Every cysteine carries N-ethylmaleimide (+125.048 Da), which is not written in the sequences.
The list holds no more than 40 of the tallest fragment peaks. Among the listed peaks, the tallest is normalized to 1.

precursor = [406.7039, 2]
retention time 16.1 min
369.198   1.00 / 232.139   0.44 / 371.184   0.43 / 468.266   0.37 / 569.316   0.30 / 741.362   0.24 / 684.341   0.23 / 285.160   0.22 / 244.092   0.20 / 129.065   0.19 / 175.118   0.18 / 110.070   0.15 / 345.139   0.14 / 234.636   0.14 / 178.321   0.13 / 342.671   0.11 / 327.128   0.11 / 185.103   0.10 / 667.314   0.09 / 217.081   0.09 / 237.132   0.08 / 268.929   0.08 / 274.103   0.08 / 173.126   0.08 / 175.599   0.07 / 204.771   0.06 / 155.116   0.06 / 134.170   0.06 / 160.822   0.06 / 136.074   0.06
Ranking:
- AGDTVHGR (0.99)
Elemental formula: C32H53N13O12
Matched intensity: 86%
Bonds covered: 7 of 7
Observed mass: 811.393 Da
Specificity: one end was not made by the enzyme
Order not fixed by the main ion series: none
Interpreted peaks: H immonium at 110.07; b2 at 129.07; y1 at 175.12; internal-DT at 217.08; y2 at 232.14; y4^2 at 234.64; internal-VH at 237.13; b3 at 244.09; internal-GDT at 274.10; y5^2 at 285.16; b4-H2O at 327.13; y6^2 at 342.67; b4 at 345.14; y3 at 369.20; y7^2 at 371.18; y4 at 468.27; y5 at 569.32; y6-NH3 at 667.31; y6 at 684.34; y7 at 741.36

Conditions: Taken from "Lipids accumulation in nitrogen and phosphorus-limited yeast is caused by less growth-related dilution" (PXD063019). The study's record names Yarrowia lipolytica and Rhodotorula toruloides. Enzymatic digestion was performed using trypsin. Fragmentation by HCD.